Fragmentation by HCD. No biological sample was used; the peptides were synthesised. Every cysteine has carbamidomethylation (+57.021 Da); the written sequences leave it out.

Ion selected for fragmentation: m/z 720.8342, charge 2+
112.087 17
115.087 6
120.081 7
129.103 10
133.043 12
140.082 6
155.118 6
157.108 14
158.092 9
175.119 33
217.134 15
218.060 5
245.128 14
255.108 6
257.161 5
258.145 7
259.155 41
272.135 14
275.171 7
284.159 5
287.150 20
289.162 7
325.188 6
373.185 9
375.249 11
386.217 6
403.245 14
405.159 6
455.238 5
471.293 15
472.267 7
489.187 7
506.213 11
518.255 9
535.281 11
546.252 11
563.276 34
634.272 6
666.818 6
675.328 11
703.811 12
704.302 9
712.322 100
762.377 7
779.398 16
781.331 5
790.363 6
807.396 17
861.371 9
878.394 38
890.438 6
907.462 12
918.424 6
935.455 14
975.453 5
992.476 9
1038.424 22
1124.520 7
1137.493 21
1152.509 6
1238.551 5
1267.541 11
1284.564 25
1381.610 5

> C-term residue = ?
Arginine [R].

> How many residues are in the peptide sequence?
Peptide length = 11 residues.

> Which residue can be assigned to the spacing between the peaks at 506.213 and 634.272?
The separation is 128.059, consistent with glutamine (Q) at residue mass 128.059.

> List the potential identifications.
RFVCPFQGCNR, 0.99

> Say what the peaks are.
[(175.119, "y1"), (289.162, "y2"), (506.213, "y4"), (634.272, "y5"), (878.394, "y7"), (1038.424, "y8"), (1137.493, "y9"), (1284.564, "y10"), (403.245, "b3"), (563.276, "b4"), (807.396, "b6"), (935.455, "b7"), (992.476, "b8"), (1152.509, "b9"), (157.108, "y1-H2O"), (158.092, "y1-NH3"), (272.135, "y2-NH3"), (489.187, "y4-NH3"), (861.371, "y7-NH3"), (1267.541, "y10-NH3"), (287.150, "b2-NH3"), (386.217, "b3-NH3"), (546.252, "b4-NH3"), (790.363, "b6-NH3"), (918.424, "b7-NH3"), (975.453, "b8-NH3"), (375.249, "a3"), (535.281, "a4"), (779.398, "a6"), (907.462, "a7"), (1124.520, "a9"), (712.322, "parent-NH3++"), (217.134, "PF-CO internal"), (218.060, "GC internal"), (245.128, "PF internal"), (373.185, "PFQ internal"), (405.159, "CPF internal"), (112.087, "immonium R-NH3"), (120.081, "immonium F"), (133.043, "immonium C(cam)")]